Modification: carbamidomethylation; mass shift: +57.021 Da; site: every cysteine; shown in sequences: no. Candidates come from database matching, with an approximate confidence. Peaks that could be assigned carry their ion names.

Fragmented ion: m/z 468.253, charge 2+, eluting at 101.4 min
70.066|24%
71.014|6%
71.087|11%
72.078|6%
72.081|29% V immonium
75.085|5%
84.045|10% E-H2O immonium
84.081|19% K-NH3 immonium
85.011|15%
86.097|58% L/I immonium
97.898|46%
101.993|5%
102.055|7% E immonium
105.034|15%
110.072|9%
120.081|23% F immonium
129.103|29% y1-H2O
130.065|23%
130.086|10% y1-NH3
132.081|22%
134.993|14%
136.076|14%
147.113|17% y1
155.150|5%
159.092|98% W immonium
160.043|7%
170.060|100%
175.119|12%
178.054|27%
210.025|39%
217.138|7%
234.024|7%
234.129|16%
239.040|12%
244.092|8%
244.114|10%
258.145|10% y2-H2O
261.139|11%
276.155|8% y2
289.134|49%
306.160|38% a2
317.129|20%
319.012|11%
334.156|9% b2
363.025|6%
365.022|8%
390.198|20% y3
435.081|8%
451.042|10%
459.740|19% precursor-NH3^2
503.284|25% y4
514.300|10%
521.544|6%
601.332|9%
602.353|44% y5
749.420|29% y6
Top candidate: WFVLNEK
Chance of being right: 99%
Also possible: none found
PTMs: none; Monoisotopic mass: 934.4913 Da; Bond coverage: 6 of 6

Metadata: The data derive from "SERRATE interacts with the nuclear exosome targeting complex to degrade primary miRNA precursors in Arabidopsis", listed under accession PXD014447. Origin (species): Arabidopsis thaliana. The peptides come from proteins digested with trypsin. Measurements were performed with Q Exactive as the instrument.